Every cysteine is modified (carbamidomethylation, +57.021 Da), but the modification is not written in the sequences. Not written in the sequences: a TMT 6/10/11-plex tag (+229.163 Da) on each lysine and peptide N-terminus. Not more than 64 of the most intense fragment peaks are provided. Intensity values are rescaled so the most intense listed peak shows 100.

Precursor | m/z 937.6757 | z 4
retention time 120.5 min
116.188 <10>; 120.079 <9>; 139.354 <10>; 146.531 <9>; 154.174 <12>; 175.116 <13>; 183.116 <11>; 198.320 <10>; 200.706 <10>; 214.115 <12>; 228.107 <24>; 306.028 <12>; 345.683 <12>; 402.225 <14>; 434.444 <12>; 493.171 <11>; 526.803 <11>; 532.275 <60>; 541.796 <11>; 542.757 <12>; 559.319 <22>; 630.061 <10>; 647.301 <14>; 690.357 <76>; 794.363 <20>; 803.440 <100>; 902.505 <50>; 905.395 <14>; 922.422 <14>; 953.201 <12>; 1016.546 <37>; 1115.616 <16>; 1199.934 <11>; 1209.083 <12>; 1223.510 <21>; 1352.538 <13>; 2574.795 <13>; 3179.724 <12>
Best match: VTEMLVNVLSICSDDELM[+15.9949]TEGEDQFDGSAAAR
How sure: 90%
Share of listed intensity explained: 65%
Bonds covered: 13 of 31
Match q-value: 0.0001
Protein's organism: Mus musculus
Peak labels: 120.079 is imm(F) | 175.116 is y1 | 214.115 is int. VN | 532.275 is y6 | 559.319 is b3 | 647.301 is y7 | 690.357 is b4 | 794.363 is y8 | 803.440 is b5 | 902.505 is b6 | 905.395 is y9-NH3 | 922.422 is y9 | 1016.546 is b7 | 1115.616 is b8 | 1223.510 is y12 | 1352.538 is y13

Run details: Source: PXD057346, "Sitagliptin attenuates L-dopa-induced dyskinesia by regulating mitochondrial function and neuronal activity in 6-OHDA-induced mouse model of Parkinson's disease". The sample analysed here came from Mus musculus. Striatal proteins digested on S-Trap with trypsin/LysC, TMT 11-plex labelled, pooled, high-pH reversed-phase fractionated into 24 fractions; nanoLC on C18 with Orbitrap Exploris 240 plus FAIMS Pro (CV -45/-60), HCD MS/MS. Sample details: run type: fraction series; material: striatum; mixed conditions: vehicle + L-dopa and sitagliptin + L-dopa; fraction: fraction 01. The peptides result from digestion with trypsin. Mass spectrometer Orbitrap Exploris 240, fragmentation HCD.